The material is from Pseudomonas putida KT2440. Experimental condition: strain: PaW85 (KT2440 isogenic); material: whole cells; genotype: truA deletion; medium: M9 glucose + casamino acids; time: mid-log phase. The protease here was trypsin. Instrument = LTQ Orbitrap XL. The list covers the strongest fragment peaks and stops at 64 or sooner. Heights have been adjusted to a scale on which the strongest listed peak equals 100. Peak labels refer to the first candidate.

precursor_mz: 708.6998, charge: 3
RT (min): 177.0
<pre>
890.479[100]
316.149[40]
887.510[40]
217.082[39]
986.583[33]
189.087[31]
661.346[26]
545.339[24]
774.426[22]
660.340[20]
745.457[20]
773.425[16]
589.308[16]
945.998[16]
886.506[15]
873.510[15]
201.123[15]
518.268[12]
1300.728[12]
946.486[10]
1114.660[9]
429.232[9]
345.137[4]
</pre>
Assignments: 189.087 = a2, 201.123 = internal-SI, 217.082 = b2, 345.137 = b3, 545.339 = y5, 745.457 = y7, 873.510 = y8, 890.479 = y16++, 945.998 = y17-NH3++, 986.583 = y9, 1114.660 = y10, 1300.728 = y11
Match: SEQPSSAHWQLQSIVTGLR
Certainty: 90%
Other contenders: none found
Mods: none | Calculated monoisotopic mass: 2123.0760 Da | Mass error: +0.8 ppm | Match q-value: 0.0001 | Organism: Pseudomonas putida | Measured neutral mass: 2123.078 Da